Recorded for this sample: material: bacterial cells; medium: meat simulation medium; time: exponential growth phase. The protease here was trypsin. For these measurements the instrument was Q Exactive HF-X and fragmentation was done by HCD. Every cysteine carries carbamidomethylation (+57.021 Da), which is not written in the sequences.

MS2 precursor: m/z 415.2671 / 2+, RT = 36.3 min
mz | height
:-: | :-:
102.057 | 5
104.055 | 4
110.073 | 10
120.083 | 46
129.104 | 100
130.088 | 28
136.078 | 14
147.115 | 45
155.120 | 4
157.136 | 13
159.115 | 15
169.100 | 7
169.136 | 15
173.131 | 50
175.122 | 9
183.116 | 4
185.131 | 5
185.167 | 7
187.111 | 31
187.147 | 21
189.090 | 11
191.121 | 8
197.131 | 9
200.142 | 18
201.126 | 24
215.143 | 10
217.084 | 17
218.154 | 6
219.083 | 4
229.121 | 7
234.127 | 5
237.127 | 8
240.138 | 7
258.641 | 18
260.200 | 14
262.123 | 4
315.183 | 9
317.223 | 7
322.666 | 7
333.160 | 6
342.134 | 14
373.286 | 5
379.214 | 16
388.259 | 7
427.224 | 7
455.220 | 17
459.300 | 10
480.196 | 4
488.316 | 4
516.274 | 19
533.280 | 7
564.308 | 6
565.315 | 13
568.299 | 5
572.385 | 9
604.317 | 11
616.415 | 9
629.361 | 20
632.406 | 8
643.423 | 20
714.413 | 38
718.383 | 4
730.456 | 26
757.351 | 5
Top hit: VSALAAGIK (0.99)
PTMs: none
Monoisotopic mass: 828.5069 Da
Mass error: +15.3 ppm
Matched intensity: 35%
Cleavages seen: 8 of 8
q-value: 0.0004
Protein: Cellobiose phosphorylase (CNY62_02920, A0A291KDV8)
Assignments:
y1-H2O	129.104
y1-NH3	130.088
y1	147.115
a2	159.115
b2-H2O	169.100
b2	187.111
b3-H2O	240.138
y2	260.200
y3	317.223
y4	388.259
y5	459.300
y6	572.385
y7	643.423
y8	730.456